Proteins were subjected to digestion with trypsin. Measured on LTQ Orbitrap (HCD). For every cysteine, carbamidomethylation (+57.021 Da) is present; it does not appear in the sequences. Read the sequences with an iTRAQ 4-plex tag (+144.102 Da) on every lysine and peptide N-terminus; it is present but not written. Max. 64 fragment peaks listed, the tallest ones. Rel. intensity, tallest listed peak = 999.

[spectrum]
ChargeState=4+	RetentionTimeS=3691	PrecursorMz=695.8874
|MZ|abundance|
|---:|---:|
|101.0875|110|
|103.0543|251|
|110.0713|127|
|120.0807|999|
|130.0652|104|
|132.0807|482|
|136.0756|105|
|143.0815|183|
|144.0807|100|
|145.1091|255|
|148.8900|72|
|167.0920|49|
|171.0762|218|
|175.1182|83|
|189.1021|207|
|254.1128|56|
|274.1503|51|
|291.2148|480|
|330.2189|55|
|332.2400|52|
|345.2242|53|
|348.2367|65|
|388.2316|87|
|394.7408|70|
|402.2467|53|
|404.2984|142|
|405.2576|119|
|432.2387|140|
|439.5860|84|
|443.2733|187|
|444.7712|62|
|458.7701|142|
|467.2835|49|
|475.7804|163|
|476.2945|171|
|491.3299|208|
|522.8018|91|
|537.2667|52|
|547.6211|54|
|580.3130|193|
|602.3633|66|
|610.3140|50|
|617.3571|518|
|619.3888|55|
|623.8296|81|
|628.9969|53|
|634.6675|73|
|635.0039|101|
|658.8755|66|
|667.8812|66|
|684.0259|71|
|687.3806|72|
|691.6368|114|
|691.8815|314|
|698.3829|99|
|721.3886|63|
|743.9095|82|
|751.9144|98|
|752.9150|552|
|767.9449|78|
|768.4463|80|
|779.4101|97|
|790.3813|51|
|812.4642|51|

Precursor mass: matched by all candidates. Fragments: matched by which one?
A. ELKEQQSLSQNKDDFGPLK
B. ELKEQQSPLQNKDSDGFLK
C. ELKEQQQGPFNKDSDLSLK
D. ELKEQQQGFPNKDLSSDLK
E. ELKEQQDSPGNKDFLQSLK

Answer: E, ELKEQQDSPGNKDFLQSLK.

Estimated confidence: 99%
Annotation: imm F at 120.0807; tag ion at 145.1091; b1 at 274.1503; y1 at 291.2148; b3^2 at 330.2189; b4^2 at 394.7408; y2 at 404.2984; b5^2 at 458.7701; y3 at 491.3299; b6^2 at 522.8018; b7^2 at 580.3130; y4-NH3 at 602.3633; y4 at 619.3888; b8^2 at 623.8296; b13^3 at 634.6675; b13^3 M+1 at 635.0039; prec-NH3^4 at 691.6368; prec-NH3^4 M+1 at 691.8815; b15^3 at 721.3886; y11^2 at 767.9449; y11^2 M+1 at 768.4463